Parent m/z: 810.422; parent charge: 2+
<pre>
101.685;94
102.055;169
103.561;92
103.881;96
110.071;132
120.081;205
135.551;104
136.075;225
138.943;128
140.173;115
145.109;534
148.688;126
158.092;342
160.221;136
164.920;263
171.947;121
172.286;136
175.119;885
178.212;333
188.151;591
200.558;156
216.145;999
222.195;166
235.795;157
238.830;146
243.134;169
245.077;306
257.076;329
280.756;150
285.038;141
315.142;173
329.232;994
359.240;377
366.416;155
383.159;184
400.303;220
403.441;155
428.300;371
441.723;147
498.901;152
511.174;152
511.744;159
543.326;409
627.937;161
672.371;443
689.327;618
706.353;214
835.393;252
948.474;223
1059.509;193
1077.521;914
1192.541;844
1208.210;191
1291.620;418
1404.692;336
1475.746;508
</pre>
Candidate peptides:
1. (+144.10)-ALVDELEW(+31.99)EIAR (0.90)
Modified residues: an iTRAQ 4-plex tag on the N-terminus and dioxidation on W8 | Monoisotopic mass: 1618.8324 Da | Explained intensity: 66% | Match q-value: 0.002 | Protein match: Protein canopy homolog 2 (Cnpy2, Q9QXT0) | Location: 33-44 | Observed mass: 1618.829 Da | Residues whose order the peaks leave open: W8-E9, I10-A11
Identified fragments: 216.145 [b1], 329.232 [b2], 1077.521 [y8], 175.119 [y1], 1192.541 [y9], 689.327 [y5-NH3], 188.151 [a1], 145.109 [tag ion], 672.371 [b5], 1291.620 [y10], 543.326 [b4], 359.240 [y3], 428.300 [b3], 158.092 [y1-NH3], 1404.692 [y11], 245.077 [int DE], 835.393 [y6], 948.474 [y7], 400.303 [a3], 706.353 [y5], 1059.509 [y8-H2O], 243.134 [int EL], 102.055 [imm E]

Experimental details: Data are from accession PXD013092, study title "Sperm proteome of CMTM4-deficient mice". The sample comes from Mus musculus. The sample: material: sperm; itraq mix: Cmtm4 knockout and wild type. For digestion, trypsin was used. Instrument for these spectra: Q Exactive.